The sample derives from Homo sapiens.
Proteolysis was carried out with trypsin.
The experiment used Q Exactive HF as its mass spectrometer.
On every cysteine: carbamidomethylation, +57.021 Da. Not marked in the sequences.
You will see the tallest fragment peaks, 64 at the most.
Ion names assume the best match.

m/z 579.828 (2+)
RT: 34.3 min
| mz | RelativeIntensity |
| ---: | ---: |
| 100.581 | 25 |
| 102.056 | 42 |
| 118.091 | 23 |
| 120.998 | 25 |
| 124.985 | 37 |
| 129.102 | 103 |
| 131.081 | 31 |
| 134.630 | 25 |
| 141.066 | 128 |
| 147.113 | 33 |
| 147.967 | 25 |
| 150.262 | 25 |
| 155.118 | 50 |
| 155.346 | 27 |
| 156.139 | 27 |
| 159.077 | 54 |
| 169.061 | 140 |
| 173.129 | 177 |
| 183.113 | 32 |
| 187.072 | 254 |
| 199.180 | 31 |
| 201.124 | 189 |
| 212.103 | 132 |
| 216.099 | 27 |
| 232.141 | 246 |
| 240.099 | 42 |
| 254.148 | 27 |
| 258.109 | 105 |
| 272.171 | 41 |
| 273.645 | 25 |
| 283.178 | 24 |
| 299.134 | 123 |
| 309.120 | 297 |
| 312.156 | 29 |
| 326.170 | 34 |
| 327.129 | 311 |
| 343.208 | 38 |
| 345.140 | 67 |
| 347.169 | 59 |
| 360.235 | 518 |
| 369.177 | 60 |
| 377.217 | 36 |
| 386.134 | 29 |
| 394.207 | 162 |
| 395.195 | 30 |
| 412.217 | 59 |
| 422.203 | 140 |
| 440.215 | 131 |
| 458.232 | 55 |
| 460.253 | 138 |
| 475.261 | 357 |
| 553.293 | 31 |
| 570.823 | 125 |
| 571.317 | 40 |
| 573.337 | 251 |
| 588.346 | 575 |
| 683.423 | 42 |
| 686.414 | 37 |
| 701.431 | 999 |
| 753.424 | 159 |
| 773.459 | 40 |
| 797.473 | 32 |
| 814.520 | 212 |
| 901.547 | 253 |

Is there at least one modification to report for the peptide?
None to report.

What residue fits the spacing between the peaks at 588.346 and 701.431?
That is a gap of 113.085, so it matches leucine or isoleucine (L/I) (residue mass 113.084).

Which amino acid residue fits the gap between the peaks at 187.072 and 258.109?
gap=71.037; residue=alanine (A); residue mass=71.037

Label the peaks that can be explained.
147.113 [y1 +K], 360.235 [y3 +GR], 475.261 [y4 +D], 588.346 [y5 +L], 701.431 [y6 +L], 814.520 [y7 +I], 901.547 [y8 +S], 187.072 [b2 +EG], 258.109 [b3 +A], 345.140 [b4 +S], 458.232 [b5 +I], 129.102 [y1-H2O], 343.208 [y3-NH3], 683.423 [y6-H2O], 169.061 [b2-H2O], 240.099 [b3-H2O], 327.129 [b4-H2O], 440.215 [b5-H2O], 553.293 [b6-H2O], 102.056 [a1], 159.077 [a2], 570.823 [precursor-H2O²⁺], 173.129 [int SI-CO], 183.113 [int SI-H2O], 201.124 [int SI], 216.099 [int GAS]

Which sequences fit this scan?
1) EGASILLDGRK | 99%

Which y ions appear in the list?
y1, y3, y4, y5, y6, y7 and y8.

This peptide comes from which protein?
Methylmalonate-semialdehyde/malonate-semialdehyde dehydrogenase [acylating], mitochondrial (ALDH6A1, Q02252), residues 377 to 387.

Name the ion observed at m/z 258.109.
m/z 258.109 is labelled b3, which refers to the first 3 residues (EGA), charge 1+.

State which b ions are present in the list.
b2, b3, b4 and b5.